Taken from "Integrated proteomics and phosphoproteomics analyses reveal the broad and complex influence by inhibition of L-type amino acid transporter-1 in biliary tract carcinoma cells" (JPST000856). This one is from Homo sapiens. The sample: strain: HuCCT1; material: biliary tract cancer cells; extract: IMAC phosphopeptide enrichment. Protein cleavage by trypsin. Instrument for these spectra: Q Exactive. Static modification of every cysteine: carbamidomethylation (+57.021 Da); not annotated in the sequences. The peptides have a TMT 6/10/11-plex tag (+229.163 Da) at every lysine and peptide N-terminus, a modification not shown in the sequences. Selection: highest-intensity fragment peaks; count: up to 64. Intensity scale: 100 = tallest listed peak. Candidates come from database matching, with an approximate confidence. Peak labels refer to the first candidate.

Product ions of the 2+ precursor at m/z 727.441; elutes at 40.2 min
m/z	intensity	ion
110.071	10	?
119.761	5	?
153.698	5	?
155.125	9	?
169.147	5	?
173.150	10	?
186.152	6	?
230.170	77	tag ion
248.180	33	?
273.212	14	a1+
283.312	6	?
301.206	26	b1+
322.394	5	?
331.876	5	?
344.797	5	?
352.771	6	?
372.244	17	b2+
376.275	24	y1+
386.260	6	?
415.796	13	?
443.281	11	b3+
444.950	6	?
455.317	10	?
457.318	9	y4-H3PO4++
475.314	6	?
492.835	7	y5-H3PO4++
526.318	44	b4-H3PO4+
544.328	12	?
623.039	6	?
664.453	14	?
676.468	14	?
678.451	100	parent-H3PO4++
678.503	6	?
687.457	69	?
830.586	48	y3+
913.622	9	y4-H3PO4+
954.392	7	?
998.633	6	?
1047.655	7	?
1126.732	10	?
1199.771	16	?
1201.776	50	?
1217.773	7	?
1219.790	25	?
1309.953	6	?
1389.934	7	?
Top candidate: AAAT[Phospho]PKK (confidence 99%)
Modifications: phosphorylation on T4
Cleavages seen: 5 of 6
Species: Homo sapiens
Order not fixed by the main ion series: P5-K6